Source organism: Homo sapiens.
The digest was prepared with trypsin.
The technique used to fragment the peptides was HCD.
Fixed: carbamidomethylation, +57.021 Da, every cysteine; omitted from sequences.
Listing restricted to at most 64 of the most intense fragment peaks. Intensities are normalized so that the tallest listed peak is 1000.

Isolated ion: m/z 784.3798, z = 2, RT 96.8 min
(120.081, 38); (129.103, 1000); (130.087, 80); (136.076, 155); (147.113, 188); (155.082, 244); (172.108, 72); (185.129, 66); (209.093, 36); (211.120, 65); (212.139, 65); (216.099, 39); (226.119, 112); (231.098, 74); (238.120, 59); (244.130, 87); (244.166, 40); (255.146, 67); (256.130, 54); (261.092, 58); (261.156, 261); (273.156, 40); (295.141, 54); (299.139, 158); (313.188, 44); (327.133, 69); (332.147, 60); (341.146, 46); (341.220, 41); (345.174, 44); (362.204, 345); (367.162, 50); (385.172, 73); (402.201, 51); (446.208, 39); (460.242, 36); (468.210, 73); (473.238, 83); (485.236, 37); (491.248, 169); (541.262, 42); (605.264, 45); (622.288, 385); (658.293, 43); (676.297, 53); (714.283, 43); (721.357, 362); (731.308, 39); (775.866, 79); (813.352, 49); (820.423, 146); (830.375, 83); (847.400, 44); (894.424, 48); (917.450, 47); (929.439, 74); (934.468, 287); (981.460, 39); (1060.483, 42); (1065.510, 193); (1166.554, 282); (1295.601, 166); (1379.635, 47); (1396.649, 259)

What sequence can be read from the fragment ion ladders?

Charge 2+ and m/z 784.3798 put the neutral mass of the precursor at 1566.745 Da.

y series, C-terminal end first, starting from the mass of water plus a proton (19.018):
y1 147.113: +128.095 = K
y2 261.156: +114.043 = N
y3 362.204: +101.048 = T
y4 491.248: +129.044 = E
y5 622.288: +131.040 = M
y6 721.357: +99.069 = V
y7 820.423: +99.066 = V
y8 934.468: +114.045 = N
y9 1065.510: +131.042 = M
y10 1166.554: +101.044 = T
y11 1295.601: +129.047 = E
y12 1396.649: +101.048 = T
Last y ion to whole peptide (MH+): 171.10 = K with the terminal +43.01

b ions in order from the N-terminus, measured from a proton (1.007):
b1 172.108: +171.101 = K with the terminal +43.01
b2 273.156: +101.048 = T
b3 402.201: +129.045 = E
b 847.400: +445.199 = an open gap

The matched peptide is (+43.01)-KTETMNVVMETNK, calculated mass 1566.738 Da.

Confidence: 99%
What each peak is: 147.113 y1, 261.156 y2, 362.204 y3, 491.248 y4, 622.288 y5, 721.357 y6, 820.423 y7, 934.468 y8, 1065.510 y9, 1166.554 y10, 1295.601 y11, 1396.649 y12, 172.108 b1, 273.156 b2, 402.201 b3, 847.400 b7, 129.103 y1-H2O, 130.087 y1-NH3, 244.130 y2-NH3, 345.174 y3-NH3, 473.238 y4-H2O, 605.264 y5-NH3, 917.450 y8-NH3, 255.146 b2-H2O, 256.130 b2-NH3, 385.172 b3-NH3, 485.236 b4-H2O, 731.308 b6-NH3, 830.375 b7-NH3, 929.439 b8-NH3, 1060.483 b9-NH3, 775.866 parent-NH3 2+, 216.099 internal TN, 231.098 internal TE, 261.092 internal ME, 313.188 internal NVV, 332.147 internal TET, 446.208 internal TMNV